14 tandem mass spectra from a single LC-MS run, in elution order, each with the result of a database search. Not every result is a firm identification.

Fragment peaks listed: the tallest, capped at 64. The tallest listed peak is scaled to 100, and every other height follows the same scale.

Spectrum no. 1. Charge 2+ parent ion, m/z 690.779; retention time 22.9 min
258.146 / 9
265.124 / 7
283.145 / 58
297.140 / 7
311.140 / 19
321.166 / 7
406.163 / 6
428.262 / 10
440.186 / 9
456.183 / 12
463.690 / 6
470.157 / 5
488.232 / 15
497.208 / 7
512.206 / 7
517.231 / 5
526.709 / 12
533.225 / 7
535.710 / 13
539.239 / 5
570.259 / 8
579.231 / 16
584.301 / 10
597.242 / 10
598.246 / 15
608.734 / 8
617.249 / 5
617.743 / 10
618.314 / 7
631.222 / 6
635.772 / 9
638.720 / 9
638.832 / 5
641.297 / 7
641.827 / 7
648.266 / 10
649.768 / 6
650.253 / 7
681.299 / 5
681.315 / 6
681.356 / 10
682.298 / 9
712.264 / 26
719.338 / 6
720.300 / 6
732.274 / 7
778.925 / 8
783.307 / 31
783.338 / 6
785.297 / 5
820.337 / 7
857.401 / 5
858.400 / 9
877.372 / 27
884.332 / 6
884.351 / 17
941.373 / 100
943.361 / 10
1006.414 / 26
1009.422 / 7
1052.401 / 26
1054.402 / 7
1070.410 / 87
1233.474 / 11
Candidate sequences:
#1 FYEGTADEM[Oxidation]C[Propionamide]K, 0.99
Mods: oxidation on M9 and propionamide on C10 | Elemental formula: C58H85N13O22S2 | Theoretical neutral mass: 1379.5374 Da | From protein: Hydroxyacylglutathione hydrolase, mitochondrial (HAGH, Q16775)
Peak identities: y4 (597.242) | y5 (712.264) | y6 (783.307) | y7 (884.351) | y8 (941.373) | y9 (1070.410) | y9²⁺ (535.710) | y10 (1233.474) | y10²⁺ (617.249) | b2 (311.140) | b3 (440.186) | b4 (497.208) | b5 (598.246) | y4-H2O (579.231) | y5-CH4SO (648.266) | y8-CH4SO (877.372) | y9-CH4SO (1006.414) | y9-H2O (1052.401) | y9-H2O²⁺ (526.709) | y10-NH3²⁺ (608.734) | a2 (283.145) | a5 (570.259)

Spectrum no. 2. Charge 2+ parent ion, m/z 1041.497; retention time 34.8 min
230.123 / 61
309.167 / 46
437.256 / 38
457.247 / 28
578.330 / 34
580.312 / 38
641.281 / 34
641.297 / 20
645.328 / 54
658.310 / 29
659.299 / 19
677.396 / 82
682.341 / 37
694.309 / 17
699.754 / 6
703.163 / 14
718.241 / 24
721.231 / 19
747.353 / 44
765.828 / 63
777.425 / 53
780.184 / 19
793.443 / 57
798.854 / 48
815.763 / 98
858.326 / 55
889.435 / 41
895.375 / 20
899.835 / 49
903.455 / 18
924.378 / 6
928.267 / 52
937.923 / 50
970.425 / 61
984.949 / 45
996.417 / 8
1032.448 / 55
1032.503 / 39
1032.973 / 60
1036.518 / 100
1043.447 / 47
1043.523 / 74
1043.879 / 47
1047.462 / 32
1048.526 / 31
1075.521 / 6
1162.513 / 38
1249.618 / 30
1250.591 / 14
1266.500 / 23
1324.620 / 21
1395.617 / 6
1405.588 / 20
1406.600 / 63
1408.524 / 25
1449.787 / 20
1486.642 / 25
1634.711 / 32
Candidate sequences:
#1 LHVVEVNEDGTEDTSQPGR, 0.90
Mods: none | Elemental formula: C85H136N26O35 | Theoretical neutral mass: 2080.9661 Da | From protein: T-box brain protein 1 (TBR1, Q16650)
Peak identities: y4 (457.247) | y6 (645.328) | y10 (1047.462) | y11 (1162.513) | y13 (1405.588) | y18²⁺ (984.949) | b5 (578.330) | b6 (677.396) | y14-H2O (1486.642) | b8-NH3 (903.455) | b10-NH3 (1075.521) | precursor-H2O²⁺ (1032.503) | precursor-NH3²⁺ (1032.973)

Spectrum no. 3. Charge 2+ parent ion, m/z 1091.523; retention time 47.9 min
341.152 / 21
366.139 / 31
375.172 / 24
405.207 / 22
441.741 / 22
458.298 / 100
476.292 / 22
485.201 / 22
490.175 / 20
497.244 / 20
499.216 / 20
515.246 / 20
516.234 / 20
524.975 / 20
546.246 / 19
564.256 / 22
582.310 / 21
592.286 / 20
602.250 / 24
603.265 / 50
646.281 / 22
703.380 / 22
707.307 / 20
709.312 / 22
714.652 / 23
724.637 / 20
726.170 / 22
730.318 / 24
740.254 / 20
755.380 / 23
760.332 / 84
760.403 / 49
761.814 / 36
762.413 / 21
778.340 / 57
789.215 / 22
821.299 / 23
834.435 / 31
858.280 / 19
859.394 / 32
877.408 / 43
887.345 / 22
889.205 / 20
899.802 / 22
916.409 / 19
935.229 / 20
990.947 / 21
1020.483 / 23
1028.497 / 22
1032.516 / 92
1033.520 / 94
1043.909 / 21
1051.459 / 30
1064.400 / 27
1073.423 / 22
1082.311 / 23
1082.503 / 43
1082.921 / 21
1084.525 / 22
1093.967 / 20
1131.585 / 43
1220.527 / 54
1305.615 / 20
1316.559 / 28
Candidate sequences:
#1 STC[Propionamide]TVGSAVC[Propionamide]VSGQGAC[Propionamide]PTIK, 0.90
Mods: propionamide on C3, propionamide on C10 and propionamide on C17 | Elemental formula: C88H152N26O32S3 | Theoretical neutral mass: 2181.0228 Da | From protein: F-box only protein 11 (FBXO11, Q86XK2)
Peak identities: y4 (458.298) | y6 (703.380) | y7 (760.403) | y10 (1032.516) | y11 (1131.585) | b7 (707.307) | b8 (778.340) | b9 (877.408) | b10 (1051.459) | b8-H2O (760.332) | b9-H2O (859.394) | int. C[Propionamide]TV (375.172) | y10 M+1 (1033.520)

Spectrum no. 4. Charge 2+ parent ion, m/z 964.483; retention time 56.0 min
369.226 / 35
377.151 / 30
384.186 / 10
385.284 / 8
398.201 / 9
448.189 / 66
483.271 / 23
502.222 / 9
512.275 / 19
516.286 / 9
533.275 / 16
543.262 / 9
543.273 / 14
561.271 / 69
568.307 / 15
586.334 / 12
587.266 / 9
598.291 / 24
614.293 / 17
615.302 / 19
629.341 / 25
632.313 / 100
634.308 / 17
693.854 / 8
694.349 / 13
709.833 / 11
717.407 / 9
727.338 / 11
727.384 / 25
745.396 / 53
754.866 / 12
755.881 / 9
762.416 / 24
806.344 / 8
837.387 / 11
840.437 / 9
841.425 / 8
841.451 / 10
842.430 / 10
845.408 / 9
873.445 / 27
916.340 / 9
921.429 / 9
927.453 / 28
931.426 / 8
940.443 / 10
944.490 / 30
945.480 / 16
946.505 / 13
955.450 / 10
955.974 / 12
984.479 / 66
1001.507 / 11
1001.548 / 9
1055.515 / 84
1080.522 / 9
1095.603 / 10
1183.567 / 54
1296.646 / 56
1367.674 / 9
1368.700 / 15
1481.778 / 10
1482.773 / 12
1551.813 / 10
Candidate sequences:
#1 M[Oxidation]TQALALQAGSLEDGGPPR, 0.99
Mods: oxidation on M1 | Elemental formula: C80H134N24O29S | Theoretical neutral mass: 1926.9469 Da | From protein: Liprin-alpha-3 (PPFIA3, O75145)
Peak identities: y3 (369.226) | y5 (483.271) | y6 (598.291) | y7 (727.338) | y8 (840.437) | y9 (927.453) | y10 (984.479) | y11 (1055.515) | y12 (1183.567) | y13 (1296.646) | y14 (1367.674) | y16 (1551.813) | b3 (377.151) | b4 (448.189) | b5 (561.271) | b6 (632.313) | b7 (745.396) | b8 (873.445) | b9 (944.490) | b10 (1001.507) | b4-CH4SO (384.186) | b5-H2O (543.262) | b6-CH4SO (568.307) | b6-H2O (614.293) | b7-H2O (727.384) | a5 (533.275) | precursor-NH3²⁺ (955.974)

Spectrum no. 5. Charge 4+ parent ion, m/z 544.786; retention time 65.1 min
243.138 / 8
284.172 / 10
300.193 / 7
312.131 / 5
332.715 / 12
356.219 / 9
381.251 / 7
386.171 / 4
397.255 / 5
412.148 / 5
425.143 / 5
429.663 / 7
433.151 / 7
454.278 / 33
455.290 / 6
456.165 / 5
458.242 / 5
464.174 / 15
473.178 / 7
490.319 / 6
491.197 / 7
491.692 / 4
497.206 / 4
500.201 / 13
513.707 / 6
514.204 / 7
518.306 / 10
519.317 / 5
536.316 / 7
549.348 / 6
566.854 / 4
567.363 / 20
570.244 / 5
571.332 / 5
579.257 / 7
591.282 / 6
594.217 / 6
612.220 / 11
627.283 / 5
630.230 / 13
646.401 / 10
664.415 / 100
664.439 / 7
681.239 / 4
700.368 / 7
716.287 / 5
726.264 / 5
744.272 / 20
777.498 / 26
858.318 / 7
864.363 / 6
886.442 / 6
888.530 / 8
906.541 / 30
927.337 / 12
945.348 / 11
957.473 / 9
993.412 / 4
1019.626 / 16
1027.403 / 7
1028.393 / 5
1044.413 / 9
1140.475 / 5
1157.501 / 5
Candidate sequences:
#1 SSHC[Propionamide]GSNNSVLLELPIGLHK, 0.99
Mods: propionamide on C4 | Elemental formula: C93H154N28O30S | Theoretical neutral mass: 2175.1106 Da | From protein: Rho GTPase-activating protein 35 (ARHGAP35, Q9NRY4)
Peak identities: y2 (284.172) | y3 (397.255) | y4 (454.278) | y5 (567.363) | y6 (664.415) | y7 (777.498) | y8 (906.541) | y9 (1019.626) | y10²⁺ (566.854) | b3 (312.131) | b6 (630.230) | b7 (744.272) | b8 (858.318) | b8²⁺ (429.663) | b9 (945.348) | b9²⁺ (473.178) | b10 (1044.413) | b11 (1157.501) | b11²⁺ (579.257) | y8-H2O (888.530) | b6-H2O (612.220) | b7-H2O (726.264) | b9-H2O (927.337) | b9-H2O²⁺ (464.174) | b10-H2O²⁺ (513.707) | b10-NH3²⁺ (514.204) | b11-NH3 (1140.475) | b11-H2O²⁺ (570.244) | b12-NH3²⁺ (627.283) | int. SVL (300.193) | int. LLE (356.219) | int. LPIG (381.251) | int. C[Propionamide]GSN (433.151) | int. VLLE (455.290) | int. SHC[Propionamide]G (456.165) | int. PIGLH (518.306)

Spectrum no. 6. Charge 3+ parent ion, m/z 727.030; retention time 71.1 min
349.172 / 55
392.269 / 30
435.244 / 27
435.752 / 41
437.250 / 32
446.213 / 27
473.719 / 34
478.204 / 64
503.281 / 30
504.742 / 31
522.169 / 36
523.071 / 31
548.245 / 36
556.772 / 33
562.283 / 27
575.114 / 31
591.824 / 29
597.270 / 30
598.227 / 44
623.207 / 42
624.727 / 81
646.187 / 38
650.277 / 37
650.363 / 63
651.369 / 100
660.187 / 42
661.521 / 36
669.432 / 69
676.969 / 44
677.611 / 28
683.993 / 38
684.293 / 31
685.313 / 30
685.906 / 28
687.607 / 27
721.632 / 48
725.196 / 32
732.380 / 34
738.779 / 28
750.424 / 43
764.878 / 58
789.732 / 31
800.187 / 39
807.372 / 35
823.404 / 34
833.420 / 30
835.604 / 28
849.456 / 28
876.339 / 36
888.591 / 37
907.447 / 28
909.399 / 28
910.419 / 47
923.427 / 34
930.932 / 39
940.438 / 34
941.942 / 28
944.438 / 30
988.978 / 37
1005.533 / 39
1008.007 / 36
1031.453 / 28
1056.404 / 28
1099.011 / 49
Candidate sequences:
#1 HSLWYSTAQILPGSRGSYR, 0.60
Peak identities: b8²⁺ (473.719) | b15²⁺ (849.456)

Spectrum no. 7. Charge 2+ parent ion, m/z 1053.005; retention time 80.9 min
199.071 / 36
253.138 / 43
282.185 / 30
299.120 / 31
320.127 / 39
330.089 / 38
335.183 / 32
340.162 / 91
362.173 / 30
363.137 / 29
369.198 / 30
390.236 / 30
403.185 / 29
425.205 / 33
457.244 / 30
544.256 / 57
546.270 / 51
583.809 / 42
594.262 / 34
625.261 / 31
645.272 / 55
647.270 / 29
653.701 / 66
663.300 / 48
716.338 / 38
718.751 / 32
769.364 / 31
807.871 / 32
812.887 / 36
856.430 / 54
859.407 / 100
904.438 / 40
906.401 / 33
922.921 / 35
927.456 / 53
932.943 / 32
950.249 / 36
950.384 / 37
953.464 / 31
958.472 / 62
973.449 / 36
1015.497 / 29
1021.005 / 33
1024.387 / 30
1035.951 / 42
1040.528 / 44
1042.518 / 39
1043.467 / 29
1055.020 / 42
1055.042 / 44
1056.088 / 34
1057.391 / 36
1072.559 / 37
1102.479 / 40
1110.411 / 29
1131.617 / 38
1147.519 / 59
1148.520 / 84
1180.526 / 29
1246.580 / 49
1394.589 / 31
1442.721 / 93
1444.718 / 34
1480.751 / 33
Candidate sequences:
#1 IWDM[Oxidation]TPVVGC[Propionamide]SLATGFSPH, 0.90
Mods: oxidation on M4 and propionamide on C10 | Elemental formula: C94H141N23O28S2 | Theoretical neutral mass: 2103.9758 Da | From protein: WD repeat and FYVE domain-containing protein 1 (WDFY1, Q8IWB7)
Peak identities: y3 (340.162) | y5 (544.256) | y7 (716.338) | y11 (1147.519) | y12 (1246.580) | y14 (1442.721) | b7 (859.407) | b8 (958.472) | b9 (1015.497) | b5-H2O (645.272) | precursor-CH4SO²⁺ (1021.005) | y11 M+1 (1148.520)

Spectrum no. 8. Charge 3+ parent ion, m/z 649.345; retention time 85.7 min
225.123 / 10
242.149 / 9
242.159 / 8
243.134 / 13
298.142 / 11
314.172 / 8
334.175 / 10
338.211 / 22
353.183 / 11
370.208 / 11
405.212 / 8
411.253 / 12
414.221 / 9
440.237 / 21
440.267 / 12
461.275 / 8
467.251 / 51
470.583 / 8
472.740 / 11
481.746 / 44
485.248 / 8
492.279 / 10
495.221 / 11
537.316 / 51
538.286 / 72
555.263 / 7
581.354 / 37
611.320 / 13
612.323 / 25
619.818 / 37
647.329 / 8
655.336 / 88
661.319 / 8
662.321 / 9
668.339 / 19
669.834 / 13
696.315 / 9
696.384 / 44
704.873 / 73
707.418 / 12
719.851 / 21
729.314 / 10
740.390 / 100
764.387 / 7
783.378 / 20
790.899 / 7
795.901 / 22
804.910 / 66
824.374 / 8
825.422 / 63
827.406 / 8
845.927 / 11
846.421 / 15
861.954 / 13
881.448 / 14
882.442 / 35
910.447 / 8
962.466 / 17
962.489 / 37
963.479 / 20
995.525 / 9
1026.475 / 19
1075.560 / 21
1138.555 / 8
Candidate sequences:
#1 [Gln->pyro-Glu]-QLLEKEFSNLISLGTDR, 0.75
Peak identities: y10 (1075.560) | y10²⁺ (538.286) | y13²⁺ (740.390) | y14²⁺ (804.910) | b2 (225.123) | b3 (338.211) | b4 (467.251) | y14-H2O²⁺ (795.901) | int. KEF (405.212)

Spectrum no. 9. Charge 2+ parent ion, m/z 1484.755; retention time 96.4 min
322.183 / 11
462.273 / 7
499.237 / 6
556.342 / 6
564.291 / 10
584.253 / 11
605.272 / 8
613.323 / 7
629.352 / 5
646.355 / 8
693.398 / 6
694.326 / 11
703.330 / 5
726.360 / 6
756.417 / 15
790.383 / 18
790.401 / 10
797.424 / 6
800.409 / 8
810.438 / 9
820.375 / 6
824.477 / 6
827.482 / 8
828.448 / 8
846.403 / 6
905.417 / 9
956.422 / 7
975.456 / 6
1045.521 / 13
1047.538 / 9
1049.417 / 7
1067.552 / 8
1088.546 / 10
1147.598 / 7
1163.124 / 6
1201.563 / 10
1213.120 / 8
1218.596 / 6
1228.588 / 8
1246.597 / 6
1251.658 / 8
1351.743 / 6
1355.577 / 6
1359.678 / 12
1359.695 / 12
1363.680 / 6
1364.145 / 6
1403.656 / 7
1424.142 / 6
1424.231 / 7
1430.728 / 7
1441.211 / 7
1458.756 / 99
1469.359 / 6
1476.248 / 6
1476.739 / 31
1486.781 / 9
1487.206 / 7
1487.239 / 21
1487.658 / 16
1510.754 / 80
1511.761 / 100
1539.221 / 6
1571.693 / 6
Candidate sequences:
#1 EAIETIVAAM[Oxidation]SNLVPPVELANPENQFR, 0.90
Mods: oxidation on M10 | Elemental formula: C130H210N34O43S | Theoretical neutral mass: 2967.5012 Da | From protein: Guanine nucleotide-binding protein G(s) subunit alpha isoforms short (GNAS, P63092)
Peak identities: y2 (322.183) | y4 (564.291) | y6 (790.383) | y8 (975.456) | y9 (1088.546) | y13 (1510.754) | y22²⁺ (1213.120) | b7 (756.417) | b10 (1045.521) | b12 (1246.597) | b13 (1359.678) | b14 (1458.756) | y21-H2O²⁺ (1147.598) | b12-H2O (1228.588) | a12 (1218.596) | precursor-NH3²⁺ (1476.248) | y13 M+1 (1511.761)

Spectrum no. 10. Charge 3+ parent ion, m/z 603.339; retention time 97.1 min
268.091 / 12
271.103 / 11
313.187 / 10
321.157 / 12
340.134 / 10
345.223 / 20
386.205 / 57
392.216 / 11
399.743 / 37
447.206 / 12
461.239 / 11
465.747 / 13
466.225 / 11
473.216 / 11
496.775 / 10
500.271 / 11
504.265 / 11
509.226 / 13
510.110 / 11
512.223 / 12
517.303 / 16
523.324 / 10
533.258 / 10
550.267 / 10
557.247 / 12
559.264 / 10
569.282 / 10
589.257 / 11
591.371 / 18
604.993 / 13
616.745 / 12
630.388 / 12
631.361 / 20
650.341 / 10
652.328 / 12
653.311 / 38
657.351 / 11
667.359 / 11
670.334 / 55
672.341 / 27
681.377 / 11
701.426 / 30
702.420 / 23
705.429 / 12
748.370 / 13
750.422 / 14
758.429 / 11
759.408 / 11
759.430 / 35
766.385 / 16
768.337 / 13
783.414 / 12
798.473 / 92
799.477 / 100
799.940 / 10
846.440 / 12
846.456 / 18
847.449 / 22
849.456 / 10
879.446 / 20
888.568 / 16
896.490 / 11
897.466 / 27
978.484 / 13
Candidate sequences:
#1 QAIGWNINIPALLQEK, 0.99
Mods: none | Elemental formula: C83H134N22O23 | Theoretical neutral mass: 1806.9992 Da | From protein: WD repeat-containing protein 37 (WDR37, Q9Y2I8)
Peak identities: y4 (517.303) | y5 (630.388) | y6 (701.426) | y7 (798.473) | y7²⁺ (399.743) | b3 (313.187) | b6 (670.334) | b7 (783.414) | b8 (897.466) | y3-H2O (386.205) | y4-NH3 (500.271) | b6-H2O (652.328) | b6-NH3 (653.311)

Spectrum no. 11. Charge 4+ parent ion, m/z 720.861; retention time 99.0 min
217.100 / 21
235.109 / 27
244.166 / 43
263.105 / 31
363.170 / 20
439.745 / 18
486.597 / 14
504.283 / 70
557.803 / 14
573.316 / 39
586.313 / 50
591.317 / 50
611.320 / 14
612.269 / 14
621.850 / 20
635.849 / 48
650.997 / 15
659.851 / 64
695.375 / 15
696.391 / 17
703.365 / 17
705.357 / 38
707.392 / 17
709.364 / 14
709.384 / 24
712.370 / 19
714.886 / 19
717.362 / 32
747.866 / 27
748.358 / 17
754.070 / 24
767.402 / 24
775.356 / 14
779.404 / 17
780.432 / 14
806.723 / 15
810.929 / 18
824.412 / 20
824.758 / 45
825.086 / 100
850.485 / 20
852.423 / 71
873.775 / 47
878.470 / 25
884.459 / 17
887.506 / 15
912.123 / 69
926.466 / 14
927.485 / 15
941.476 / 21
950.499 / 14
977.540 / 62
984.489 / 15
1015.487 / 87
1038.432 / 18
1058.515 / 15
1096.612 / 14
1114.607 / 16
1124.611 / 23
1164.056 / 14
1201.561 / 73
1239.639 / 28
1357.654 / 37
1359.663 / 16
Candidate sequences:
#1 FDFPDELRPAVVHGVWYFNSPYPK, 0.99
Mods: none | Elemental formula: C140H190N32O35 | Theoretical neutral mass: 2879.4071 Da | From protein: Myelin-associated glycoprotein (MAG, P20916)
Peak identities: y2 (244.166) | y4 (504.283) | y5 (591.317) | y6 (705.357) | y7 (852.423) | y8 (1015.487) | y9 (1201.561) | y11 (1357.654) | y12²⁺ (747.866) | y21³⁺ (824.412) | b2 (263.105) | b23³⁺ (912.123) | a2 (235.109) | int. PDELR (611.320)

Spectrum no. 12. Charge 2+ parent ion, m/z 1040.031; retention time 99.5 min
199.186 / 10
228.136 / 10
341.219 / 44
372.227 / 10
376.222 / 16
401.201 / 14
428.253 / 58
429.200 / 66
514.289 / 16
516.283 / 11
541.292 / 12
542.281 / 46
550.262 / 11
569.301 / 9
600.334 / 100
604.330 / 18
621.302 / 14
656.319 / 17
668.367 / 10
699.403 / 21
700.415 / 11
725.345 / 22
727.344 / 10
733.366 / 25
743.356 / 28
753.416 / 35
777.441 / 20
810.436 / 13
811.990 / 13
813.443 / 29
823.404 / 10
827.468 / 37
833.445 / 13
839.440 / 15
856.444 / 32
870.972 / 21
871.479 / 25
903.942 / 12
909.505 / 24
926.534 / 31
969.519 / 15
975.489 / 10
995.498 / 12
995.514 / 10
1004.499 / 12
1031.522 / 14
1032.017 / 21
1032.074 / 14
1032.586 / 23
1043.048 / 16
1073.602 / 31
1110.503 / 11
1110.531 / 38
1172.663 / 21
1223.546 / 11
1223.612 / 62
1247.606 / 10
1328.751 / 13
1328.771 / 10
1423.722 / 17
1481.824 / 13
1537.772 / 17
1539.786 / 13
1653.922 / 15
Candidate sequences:
#1 LADEINSIIDYVEDIQTK, 0.99
Mods: none | Elemental formula: C91H147N21O34 | Theoretical neutral mass: 2078.0419 Da | From protein: Laminin subunit alpha-2 (LAMA2, P24043)
Peak identities: y3 (376.222) | y5 (604.330) | y6 (733.366) | y8 (995.498) | y9 (1110.531) | y10 (1223.612) | y12 (1423.722) | y13 (1537.772) | b4 (429.200) | b5 (542.281) | b6 (656.319) | b7 (743.356) | b8 (856.444) | b9 (969.519) | b11 (1247.606) | b7-H2O (725.345) | a4 (401.201) | a5 (514.289) | precursor-NH3²⁺ (1031.522) | int. INSI (428.253) | precursor-NH3²⁺ M+1 (1032.017)

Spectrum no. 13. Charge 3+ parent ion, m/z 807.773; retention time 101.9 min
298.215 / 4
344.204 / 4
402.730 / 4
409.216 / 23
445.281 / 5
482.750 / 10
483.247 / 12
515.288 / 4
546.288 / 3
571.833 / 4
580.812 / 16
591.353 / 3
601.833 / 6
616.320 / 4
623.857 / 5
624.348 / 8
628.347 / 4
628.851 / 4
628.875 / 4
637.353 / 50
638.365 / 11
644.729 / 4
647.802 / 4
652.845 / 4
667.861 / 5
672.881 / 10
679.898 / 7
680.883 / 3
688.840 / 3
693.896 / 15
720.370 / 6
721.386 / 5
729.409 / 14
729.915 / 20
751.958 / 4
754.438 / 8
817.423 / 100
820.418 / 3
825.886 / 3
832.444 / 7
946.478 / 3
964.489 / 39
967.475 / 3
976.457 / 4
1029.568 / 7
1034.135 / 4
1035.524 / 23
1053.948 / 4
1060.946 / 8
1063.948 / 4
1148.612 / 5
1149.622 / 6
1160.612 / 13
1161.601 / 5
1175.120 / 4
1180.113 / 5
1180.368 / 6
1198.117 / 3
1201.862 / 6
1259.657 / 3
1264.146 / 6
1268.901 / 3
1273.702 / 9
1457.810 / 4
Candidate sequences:
#1 LASPIHPDVVMLIAFPGDILM[Oxidation]R, 0.90
Mods: oxidation on M21 | Elemental formula: C111H181N27O29S2 | Theoretical neutral mass: 2420.2960 Da | From protein: Excitatory amino acid transporter 2 (SLC1A2, P43004)
Peak identities: y6 (720.370) | y7 (817.423) | y7²⁺ (409.216) | y8 (964.489) | y8²⁺ (482.750) | y9 (1035.524) | y10 (1148.612) | b10 (1029.568) | b10²⁺ (515.288) | b11 (1160.612) | b11²⁺ (580.812) | b12 (1273.702) | b12²⁺ (637.353) | b13²⁺ (693.896) | b14 (1457.810) | b14²⁺ (729.409) | y8-H2O (946.478) | b12-H2O²⁺ (628.347) | int. LIAF (445.281) | b12-H2O²⁺ M+1 (628.851) | b14²⁺ M+1 (729.915) | y10 M+1 (1149.622)

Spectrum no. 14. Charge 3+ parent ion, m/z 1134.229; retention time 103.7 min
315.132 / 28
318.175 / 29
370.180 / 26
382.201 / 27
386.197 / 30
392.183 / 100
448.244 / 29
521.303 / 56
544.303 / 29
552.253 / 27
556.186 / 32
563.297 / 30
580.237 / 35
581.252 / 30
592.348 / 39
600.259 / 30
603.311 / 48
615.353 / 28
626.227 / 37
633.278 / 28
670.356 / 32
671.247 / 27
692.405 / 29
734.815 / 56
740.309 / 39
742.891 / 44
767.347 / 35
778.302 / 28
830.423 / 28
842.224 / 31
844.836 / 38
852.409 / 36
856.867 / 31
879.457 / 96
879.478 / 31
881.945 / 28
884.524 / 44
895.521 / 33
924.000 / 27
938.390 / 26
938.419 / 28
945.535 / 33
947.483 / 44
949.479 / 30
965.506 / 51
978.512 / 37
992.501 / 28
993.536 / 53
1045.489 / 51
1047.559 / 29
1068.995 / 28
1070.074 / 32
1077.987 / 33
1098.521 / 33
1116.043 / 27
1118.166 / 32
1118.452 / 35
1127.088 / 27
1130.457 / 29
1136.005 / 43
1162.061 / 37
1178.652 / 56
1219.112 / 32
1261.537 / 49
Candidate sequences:
#1 EVFDFLTILQC[Propionamide]C[Propionamide]PTSDGAAAAILASEAFVQK, 0.60
Peak identities: y4 (521.303) | y5 (592.348) | y8 (879.457) | y22²⁺ (1162.061) | b7 (852.409) | b8 (965.506) | y10-H2O²⁺ (544.303) | y12-H2O²⁺ (615.353) | b8-H2O (947.483)

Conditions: The specimen is from Homo sapiens. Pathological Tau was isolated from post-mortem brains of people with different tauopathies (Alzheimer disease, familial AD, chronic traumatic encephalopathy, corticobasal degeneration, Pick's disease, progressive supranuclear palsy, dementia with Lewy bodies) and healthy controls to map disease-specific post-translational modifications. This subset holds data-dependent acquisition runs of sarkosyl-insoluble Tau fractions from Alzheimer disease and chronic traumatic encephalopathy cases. Conditions of this sample: material: cerebral cortex; clinical group: chronic traumatic encephalopathy; extract: sarkosyl-insoluble fraction. Protease: trypsin. Instrument = timsTOF Pro.